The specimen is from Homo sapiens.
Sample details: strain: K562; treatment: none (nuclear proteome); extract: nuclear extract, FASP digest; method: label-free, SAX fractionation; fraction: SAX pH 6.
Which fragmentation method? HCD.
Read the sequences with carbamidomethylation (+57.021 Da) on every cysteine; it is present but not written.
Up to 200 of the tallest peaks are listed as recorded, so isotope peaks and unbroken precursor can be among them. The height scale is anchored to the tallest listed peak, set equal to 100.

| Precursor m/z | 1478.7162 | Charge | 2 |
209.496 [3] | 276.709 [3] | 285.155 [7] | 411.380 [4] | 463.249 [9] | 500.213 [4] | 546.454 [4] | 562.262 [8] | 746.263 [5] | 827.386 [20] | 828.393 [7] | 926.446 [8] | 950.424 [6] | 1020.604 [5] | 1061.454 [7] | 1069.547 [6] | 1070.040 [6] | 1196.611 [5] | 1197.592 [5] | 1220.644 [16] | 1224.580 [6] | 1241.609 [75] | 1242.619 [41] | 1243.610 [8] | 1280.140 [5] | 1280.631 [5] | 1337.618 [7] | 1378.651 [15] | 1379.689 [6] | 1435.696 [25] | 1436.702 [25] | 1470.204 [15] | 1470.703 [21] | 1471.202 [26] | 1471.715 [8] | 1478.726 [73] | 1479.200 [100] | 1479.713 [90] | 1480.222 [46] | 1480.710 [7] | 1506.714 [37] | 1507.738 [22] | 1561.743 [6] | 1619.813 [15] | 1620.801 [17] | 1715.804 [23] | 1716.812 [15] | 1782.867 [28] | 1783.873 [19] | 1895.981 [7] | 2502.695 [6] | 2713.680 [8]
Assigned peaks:
| m/z | ion |
|---|---|
| 1241.609 | y11 |
| 1242.619 | y11 isotope |
| 1506.714 | y14 |
| 1782.867 | y16 |
| 1471.202 | parent-NH3 2+ 2nd isotope |
| 1435.696 | y13 |
| 1436.702 | y13 isotope |
| 1715.804 | b16 |
| 1470.703 | parent-NH3 2+ isotope |
| 827.386 | y7 |
| 1783.873 | y16 isotope |
| 1716.812 | b16 isotope |
| 1378.651 | y12 |
| 1619.813 | y15 |
| 1470.204 | parent-NH3 2+ |
| 463.249 | y4 |
| 562.262 | b5 |
| 926.446 | y8 |
| 1471.715 | parent-NH3 2+ 3rd isotope |
| 1895.981 | y17 |
| 1061.454 | b10 |
| 828.393 | y7 isotope |
| 1337.618 | b12 |
| 285.155 | b3 |
| 1070.040 | y19 2+ isotope |
| 1224.580 | y11-NH3 |
| 1069.547 | y19 2+ |
| 1561.743 | b15-NH3 |
Possible identities:
1. NAVNYAADNQIYIAGHPAFVNYSTSQK (99%)
Elemental formula: C132H194N36O42 | Monoisotopic mass: 2955.4151 Da | Precursor mass error: +0.9 ppm | Bonds covered: 13 of 26 | Protein: Heterogeneous nuclear ribonucleoprotein L (HNRNPL, P14866) | Location: 152-178 | Taxon: Homo sapiens